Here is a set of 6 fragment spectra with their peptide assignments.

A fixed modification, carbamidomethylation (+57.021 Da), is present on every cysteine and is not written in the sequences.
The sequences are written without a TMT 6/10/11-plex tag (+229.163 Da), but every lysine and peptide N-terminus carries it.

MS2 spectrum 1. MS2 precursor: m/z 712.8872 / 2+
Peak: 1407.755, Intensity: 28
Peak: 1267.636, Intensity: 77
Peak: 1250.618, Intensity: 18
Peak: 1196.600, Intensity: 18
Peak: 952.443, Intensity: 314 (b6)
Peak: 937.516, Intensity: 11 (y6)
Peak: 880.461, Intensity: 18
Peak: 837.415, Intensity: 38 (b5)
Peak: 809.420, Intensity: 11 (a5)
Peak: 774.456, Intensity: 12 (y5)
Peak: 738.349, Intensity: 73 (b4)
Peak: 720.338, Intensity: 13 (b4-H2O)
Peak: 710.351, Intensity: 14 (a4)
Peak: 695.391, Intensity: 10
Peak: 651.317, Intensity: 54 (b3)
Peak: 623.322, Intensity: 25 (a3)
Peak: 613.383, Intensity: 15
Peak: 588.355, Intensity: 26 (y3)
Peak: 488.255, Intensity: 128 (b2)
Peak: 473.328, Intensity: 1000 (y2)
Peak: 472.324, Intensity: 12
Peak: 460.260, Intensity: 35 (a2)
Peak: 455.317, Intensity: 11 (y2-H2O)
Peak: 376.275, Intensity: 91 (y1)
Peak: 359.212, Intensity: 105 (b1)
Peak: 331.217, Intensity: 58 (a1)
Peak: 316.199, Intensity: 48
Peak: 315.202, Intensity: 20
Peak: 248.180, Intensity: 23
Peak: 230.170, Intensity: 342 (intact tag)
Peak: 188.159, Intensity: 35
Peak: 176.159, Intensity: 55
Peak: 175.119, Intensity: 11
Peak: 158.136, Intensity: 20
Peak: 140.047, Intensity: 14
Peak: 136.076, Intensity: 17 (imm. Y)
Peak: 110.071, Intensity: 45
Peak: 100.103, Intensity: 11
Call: EEYSVDPK (confidence 99%)
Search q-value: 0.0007
Taxon: Nematostella vectensis
Residues the ladder does not order: none

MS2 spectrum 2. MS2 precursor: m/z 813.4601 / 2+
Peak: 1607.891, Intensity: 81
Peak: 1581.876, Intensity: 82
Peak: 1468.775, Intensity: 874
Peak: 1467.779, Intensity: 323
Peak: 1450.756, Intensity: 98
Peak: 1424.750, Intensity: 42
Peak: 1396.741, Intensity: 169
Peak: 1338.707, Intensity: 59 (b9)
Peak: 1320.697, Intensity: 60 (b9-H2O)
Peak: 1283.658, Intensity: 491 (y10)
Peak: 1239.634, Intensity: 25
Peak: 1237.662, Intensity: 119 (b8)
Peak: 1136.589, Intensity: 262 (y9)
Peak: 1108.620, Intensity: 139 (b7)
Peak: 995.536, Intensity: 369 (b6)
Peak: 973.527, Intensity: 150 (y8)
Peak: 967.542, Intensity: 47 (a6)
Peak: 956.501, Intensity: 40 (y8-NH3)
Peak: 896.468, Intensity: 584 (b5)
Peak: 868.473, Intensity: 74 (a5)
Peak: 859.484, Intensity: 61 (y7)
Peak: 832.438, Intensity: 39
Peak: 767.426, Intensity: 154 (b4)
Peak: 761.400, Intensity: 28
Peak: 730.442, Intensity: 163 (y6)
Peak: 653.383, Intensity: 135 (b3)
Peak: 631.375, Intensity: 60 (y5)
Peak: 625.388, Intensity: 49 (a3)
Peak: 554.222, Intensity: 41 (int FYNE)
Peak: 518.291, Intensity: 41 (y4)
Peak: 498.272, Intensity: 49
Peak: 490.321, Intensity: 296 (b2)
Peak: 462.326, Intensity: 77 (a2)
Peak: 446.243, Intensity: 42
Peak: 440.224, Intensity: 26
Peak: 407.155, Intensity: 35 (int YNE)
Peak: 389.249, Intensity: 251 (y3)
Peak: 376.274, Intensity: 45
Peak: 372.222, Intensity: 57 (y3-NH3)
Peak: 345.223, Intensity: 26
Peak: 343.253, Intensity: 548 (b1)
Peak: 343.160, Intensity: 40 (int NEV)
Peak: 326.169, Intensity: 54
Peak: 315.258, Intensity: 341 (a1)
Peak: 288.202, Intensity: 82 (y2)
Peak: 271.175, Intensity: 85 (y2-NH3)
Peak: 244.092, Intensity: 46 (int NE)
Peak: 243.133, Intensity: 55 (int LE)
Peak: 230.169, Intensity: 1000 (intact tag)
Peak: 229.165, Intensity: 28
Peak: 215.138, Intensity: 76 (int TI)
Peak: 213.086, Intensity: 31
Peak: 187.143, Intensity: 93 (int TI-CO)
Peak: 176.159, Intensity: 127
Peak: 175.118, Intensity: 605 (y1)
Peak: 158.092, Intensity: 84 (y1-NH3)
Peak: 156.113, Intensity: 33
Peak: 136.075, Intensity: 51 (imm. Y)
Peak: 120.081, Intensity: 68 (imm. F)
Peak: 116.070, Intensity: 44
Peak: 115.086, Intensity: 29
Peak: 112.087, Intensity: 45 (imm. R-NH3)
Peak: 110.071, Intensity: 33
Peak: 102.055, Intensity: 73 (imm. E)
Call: LFYNEVLETIR (confidence 99%)
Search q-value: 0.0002
Taxon: Nematostella vectensis
Residues the ladder does not order: none

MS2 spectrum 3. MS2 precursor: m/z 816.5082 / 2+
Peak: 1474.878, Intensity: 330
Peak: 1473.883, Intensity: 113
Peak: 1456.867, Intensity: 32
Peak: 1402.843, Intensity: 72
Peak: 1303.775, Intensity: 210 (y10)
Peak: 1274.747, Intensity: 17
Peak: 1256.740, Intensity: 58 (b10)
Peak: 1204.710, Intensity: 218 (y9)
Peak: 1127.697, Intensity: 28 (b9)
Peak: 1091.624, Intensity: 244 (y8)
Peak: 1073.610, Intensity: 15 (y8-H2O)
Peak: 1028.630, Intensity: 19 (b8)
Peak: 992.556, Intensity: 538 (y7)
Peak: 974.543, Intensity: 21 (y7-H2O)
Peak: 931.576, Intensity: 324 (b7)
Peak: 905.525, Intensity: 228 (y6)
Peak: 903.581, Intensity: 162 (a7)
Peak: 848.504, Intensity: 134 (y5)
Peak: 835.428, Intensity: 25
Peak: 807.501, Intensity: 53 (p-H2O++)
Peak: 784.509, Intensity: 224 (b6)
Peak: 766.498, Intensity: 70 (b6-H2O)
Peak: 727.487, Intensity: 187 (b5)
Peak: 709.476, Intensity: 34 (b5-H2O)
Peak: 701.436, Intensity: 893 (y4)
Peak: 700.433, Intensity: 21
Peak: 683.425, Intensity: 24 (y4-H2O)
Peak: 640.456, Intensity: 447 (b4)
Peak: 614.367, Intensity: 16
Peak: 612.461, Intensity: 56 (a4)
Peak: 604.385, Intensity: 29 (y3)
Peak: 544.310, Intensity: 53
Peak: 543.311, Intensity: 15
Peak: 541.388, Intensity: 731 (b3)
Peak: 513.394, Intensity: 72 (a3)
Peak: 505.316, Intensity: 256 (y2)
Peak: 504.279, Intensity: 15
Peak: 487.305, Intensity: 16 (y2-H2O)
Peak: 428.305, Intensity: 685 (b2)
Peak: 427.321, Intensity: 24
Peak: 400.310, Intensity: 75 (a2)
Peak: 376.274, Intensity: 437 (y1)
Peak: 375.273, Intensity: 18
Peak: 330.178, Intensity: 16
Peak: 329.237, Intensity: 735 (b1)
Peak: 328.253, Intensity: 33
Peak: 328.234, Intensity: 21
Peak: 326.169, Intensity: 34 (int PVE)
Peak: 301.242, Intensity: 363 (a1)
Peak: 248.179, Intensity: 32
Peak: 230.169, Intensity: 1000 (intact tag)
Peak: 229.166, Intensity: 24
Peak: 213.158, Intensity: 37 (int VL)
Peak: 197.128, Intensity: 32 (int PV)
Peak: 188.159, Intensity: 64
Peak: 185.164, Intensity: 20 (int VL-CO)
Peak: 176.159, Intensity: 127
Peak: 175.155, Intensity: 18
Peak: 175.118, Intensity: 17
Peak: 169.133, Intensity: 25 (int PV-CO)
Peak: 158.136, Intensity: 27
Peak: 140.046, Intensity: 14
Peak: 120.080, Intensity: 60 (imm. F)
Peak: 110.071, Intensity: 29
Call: VVLVSGFPVEK (confidence 99%)
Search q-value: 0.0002
Taxon: Nematostella vectensis
Residues the ladder does not order: none

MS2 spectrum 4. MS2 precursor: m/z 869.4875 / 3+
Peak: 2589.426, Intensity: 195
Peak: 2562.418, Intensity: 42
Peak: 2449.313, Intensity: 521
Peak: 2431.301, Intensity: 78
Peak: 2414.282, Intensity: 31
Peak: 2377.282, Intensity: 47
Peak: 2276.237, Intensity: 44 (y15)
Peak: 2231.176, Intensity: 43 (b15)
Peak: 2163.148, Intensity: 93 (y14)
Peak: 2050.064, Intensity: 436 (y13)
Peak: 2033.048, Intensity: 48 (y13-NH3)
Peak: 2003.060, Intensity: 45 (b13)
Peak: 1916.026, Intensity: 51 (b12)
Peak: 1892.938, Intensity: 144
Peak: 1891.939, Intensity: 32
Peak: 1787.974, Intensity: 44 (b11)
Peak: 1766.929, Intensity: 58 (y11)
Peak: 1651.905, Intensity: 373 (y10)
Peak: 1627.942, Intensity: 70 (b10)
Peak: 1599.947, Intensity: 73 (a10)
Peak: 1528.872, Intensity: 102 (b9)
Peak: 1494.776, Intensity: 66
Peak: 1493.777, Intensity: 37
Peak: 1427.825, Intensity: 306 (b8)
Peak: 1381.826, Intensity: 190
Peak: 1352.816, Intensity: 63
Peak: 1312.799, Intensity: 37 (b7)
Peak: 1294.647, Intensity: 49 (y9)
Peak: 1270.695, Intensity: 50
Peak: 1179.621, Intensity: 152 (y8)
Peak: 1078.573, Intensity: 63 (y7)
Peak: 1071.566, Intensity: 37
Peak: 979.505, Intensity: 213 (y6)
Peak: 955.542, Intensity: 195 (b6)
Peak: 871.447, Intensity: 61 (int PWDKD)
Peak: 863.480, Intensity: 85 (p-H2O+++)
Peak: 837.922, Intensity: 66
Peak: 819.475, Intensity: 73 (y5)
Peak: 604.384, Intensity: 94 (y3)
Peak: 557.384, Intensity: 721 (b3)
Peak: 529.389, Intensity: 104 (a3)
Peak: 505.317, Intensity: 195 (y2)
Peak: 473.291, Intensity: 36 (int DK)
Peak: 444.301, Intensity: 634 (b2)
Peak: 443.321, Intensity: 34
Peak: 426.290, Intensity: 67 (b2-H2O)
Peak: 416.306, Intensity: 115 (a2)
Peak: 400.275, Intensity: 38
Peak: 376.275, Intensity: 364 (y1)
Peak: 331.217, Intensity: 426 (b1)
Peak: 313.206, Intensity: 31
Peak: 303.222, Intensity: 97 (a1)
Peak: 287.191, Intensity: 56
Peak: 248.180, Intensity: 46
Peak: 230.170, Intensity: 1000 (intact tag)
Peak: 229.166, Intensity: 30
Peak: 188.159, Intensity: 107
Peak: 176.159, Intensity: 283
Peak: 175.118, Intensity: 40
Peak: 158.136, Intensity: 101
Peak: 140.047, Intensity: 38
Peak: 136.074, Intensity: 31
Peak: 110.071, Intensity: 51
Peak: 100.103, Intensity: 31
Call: TILPWDKDTVCQSVEK (confidence 99%)
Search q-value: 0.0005
Taxon: Nematostella vectensis
Residues the ladder does not order: P4-W5

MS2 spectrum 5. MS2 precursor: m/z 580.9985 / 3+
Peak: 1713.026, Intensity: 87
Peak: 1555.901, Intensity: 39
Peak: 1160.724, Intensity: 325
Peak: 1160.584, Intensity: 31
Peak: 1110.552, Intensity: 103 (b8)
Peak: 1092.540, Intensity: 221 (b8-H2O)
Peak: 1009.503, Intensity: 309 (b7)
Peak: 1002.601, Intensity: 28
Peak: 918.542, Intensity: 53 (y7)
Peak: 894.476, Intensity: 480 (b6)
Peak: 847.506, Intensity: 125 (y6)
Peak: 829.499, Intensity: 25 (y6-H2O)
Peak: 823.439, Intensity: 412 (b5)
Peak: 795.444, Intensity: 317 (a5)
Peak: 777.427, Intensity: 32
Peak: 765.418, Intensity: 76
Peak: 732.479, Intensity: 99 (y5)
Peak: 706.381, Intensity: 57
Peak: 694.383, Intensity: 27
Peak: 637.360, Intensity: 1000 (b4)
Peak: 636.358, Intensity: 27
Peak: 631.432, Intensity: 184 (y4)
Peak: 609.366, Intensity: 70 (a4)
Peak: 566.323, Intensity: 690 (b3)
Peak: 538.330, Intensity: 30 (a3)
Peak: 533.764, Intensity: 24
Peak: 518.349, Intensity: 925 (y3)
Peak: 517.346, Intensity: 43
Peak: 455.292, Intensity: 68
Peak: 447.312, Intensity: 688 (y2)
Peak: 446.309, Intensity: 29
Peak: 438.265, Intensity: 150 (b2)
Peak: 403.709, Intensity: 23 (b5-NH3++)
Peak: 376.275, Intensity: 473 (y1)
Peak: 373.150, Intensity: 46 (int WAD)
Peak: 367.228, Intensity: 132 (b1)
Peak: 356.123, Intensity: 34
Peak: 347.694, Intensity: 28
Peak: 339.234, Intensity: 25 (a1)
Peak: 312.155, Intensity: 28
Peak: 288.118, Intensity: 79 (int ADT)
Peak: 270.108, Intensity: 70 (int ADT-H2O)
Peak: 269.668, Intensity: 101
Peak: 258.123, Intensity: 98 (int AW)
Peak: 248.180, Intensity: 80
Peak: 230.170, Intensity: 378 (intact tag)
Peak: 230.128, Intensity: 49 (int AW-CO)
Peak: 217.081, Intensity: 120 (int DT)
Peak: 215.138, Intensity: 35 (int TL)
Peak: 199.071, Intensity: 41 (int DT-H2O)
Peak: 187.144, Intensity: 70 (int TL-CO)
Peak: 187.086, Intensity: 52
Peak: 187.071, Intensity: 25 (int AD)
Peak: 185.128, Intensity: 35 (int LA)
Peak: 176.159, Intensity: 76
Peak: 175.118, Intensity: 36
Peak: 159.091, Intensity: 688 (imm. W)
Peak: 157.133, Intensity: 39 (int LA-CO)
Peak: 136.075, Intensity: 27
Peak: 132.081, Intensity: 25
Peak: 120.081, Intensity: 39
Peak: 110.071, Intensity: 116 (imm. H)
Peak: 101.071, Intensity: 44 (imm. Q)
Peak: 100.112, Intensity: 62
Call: HAQAWADTLAAK (confidence 99%)
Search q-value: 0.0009
Taxon: Nematostella vectensis
Residues the ladder does not order: none

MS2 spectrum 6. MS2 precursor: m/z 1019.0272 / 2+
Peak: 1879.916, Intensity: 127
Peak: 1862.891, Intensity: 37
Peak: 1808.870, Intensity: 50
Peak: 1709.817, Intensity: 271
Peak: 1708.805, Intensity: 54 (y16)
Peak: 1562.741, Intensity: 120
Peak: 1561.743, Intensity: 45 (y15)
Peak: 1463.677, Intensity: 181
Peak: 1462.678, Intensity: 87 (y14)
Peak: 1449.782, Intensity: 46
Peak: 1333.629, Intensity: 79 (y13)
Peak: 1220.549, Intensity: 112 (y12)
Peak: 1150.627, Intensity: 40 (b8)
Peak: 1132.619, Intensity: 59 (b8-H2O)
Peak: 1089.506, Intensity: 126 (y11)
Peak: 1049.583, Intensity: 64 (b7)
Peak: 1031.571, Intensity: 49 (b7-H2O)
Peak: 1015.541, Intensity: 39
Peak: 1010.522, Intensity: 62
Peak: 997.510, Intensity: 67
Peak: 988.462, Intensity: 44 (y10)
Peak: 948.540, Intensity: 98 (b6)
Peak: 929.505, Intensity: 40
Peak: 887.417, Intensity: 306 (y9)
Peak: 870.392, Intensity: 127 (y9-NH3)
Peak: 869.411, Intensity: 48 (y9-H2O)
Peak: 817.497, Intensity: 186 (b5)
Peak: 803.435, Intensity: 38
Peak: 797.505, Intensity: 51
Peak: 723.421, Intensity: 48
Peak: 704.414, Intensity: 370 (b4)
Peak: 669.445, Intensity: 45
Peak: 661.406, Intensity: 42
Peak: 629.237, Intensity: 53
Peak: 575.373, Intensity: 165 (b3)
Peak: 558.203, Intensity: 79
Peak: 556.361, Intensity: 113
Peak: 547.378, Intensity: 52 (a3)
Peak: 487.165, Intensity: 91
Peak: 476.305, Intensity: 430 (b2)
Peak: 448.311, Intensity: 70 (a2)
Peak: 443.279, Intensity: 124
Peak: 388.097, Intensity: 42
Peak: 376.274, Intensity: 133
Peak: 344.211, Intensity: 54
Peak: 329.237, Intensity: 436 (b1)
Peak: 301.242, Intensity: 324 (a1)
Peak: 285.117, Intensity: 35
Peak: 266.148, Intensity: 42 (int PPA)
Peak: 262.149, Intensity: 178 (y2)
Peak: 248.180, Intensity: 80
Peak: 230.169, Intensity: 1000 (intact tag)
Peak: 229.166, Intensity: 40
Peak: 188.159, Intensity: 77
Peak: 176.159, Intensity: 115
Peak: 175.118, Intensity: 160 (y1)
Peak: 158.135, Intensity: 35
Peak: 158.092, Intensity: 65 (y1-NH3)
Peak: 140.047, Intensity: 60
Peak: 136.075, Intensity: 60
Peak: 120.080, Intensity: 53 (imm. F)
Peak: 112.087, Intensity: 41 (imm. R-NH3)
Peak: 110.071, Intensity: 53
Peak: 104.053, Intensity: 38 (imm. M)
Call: VFVELMTTPPAGSSESR (confidence 99%)
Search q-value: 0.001
Taxon: Nematostella vectensis
Residues the ladder does not order: P9-E15

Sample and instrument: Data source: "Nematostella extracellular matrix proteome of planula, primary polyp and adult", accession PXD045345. Sampled organism(s): Nematostella vectensis. Proteins were subjected to digestion with trypsin. The instrument was Q Exactive.